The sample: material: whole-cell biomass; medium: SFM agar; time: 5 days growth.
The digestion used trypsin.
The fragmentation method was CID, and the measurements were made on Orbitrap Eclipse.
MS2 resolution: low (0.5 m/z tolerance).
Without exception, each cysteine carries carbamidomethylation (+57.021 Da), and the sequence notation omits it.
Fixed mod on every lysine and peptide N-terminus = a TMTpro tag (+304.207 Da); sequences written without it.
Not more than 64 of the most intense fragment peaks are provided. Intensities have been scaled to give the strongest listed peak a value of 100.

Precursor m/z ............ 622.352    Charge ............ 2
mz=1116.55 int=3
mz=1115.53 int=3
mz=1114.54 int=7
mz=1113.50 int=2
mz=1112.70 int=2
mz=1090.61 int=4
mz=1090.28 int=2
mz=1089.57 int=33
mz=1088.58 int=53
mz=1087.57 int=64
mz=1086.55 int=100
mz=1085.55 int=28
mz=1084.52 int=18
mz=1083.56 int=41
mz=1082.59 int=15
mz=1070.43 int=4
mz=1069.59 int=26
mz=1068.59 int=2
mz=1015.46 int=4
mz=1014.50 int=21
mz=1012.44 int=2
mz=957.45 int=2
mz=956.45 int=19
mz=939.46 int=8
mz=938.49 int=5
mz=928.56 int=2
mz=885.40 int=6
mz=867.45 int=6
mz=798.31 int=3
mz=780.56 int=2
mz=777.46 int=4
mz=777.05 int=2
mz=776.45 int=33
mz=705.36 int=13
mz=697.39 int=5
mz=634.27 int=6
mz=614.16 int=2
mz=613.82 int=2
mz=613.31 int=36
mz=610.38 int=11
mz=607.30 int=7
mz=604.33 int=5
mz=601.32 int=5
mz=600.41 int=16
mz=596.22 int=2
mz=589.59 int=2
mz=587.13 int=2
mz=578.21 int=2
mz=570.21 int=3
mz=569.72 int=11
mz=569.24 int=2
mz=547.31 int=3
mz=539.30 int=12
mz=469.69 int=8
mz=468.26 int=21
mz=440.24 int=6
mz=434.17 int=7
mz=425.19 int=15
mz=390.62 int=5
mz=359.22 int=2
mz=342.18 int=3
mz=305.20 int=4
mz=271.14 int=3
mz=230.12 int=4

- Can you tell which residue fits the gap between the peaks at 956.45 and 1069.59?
  Taking the difference yields 113.14, in agreement with leucine or isoleucine (L/I), residue mass 113.08.

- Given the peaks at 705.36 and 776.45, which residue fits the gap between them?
  gap=71.09; residue=alanine (A); residue mass=71.04

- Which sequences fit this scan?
  * YAASTSALR - confident, 99%

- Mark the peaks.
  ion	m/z
parent-H2O++	613.31
y8	776.45
b8	1069.59
b1	468.26
b7	956.45
y7	705.36
b2	539.30
b3	610.38
b6-H2O	867.45
b6	885.40
y6	634.27
a1	440.24
b7-H2O	938.49
b4	697.39
b8 13C	1070.43
y5	547.31
b5	798.31
y3-NH3	342.18
y2-NH3	271.14
a7	928.56
y3	359.22
b7 13C	957.45

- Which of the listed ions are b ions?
  b1, b2, b3, b4, b5, b6, b7 and b8.

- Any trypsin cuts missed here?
  No site was missed.

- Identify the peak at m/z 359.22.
  Peak at m/z 359.22, assigned y3: the last 3 residues (ALR), charge 1+.

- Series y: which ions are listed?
  y3, y5, y6, y7 and y8.